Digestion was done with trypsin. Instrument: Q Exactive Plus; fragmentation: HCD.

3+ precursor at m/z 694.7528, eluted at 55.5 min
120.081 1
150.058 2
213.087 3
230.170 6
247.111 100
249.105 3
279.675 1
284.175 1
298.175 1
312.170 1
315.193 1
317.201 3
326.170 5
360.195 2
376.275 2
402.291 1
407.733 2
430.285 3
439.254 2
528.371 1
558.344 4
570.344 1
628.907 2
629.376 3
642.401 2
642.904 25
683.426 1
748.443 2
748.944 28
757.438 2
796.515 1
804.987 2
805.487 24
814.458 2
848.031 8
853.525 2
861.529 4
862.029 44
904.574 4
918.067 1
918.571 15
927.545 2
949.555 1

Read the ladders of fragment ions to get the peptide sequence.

The precursor appears at m/z 694.7528 with charge 3+; its neutral mass is 2081.237 Da.

Reading the y ions from the C-terminus, with water plus a proton (19.018) as the start:
y1 150.058: +131.040 = M
y2 247.111: +97.053 = P
y3 360.195: +113.084 = L/I
Between the last y ion and the whole peptide (MH+): 1722.05 = a gap, left open

b ions: N-terminus first, starting mass one proton (1.007):
b1 317.201: +316.194 = S with the terminal +229.16
b2 430.285: +113.084 = L/I
b3 558.344: +128.059 = Q
b4 629.376: +71.032 = A
b5 757.438: +128.062 = Q
b6 814.458: +57.020 = G
b7 927.545: +113.087 = L/I

Given the precursor mass, the b ion at 927.545 and the y ion at 360.195 break bonds that are 795.51 apart: a gap, left open

Combined: (+229.16)-SLQAQGL[gap 795.51]LPM. These steps give only the mass of each gap. I and L are not distinguished.

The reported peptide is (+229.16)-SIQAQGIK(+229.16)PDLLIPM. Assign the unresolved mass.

795.51 = K(+229.16)PDLL (calculated 795.506)
The whole peptide comes to 2081.232 Da, against 2081.237 measured.

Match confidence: 99%
Interpreted peaks: y1 at 150.058, y2 at 247.111, y3 at 360.195, b1 at 317.201, b2 at 430.285, b3 at 558.344, b4 at 629.376, b5 at 757.438, b6 at 814.458, b7 at 927.545, b8^2+ at 642.904, b10^2+ at 748.944, b11^2+ at 805.487, b12^2+ at 862.029, b13^2+ at 918.571, a2 at 402.291, internal PD at 213.087, internal PDL at 326.170, internal PDLL at 439.254, internal GIK(+229.16) at 528.371, internal K(+229.16)PD at 570.344, internal IK(+229.16)PD at 683.426, whole tag at 230.170